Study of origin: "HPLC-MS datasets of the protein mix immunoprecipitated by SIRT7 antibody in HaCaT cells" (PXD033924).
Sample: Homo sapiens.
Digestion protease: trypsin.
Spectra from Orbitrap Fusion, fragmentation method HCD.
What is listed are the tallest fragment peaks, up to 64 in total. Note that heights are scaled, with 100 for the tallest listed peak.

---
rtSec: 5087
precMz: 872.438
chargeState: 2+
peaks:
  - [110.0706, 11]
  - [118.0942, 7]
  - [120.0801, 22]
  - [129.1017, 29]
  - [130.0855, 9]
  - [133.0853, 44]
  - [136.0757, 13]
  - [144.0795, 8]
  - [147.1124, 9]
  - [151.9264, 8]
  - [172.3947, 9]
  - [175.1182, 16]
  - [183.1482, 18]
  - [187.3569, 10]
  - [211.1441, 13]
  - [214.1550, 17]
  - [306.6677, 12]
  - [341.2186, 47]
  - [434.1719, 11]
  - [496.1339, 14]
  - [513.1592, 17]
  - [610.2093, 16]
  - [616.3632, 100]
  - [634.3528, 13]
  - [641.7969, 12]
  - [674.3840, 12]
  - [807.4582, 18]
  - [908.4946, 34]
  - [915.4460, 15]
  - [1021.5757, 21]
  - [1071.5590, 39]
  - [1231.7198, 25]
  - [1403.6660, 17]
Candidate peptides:
1. (-17.03)-QNGDDPLLTYRFPPK [0.99]
Modified residues: cyclisation to pyroglutamate on the N-terminus
Share of listed intensity explained: 63%
Bond coverage: 7 of 14
Protein: Prelamin-A/C (LMNA, P02545)
Residues: 472-486
Protein's organism: Homo sapiens
Neutral mass: 1742.861 Da
Ion assignments:
| m/z | ion |
|---|---|
| 147.1124 | y1 |
| 341.2186 | y3 |
| 807.4582 | y6 |
| 908.4946 | y7 |
| 1021.5757 | y8 |
| 1231.7198 | y10 |
| 616.3632 | y10^2+ |
| 513.1592 | b5 |
| 610.2093 | b6 |
| 1403.6660 | b12 |
| 129.1017 | y1-H2O |
| 130.0855 | y1-NH3 |
| 496.1339 | b5-NH3 |
| 183.1482 | internal PL-CO |
| 211.1441 | internal PL |
| 120.0801 | immonium F |
| 136.0757 | immonium Y |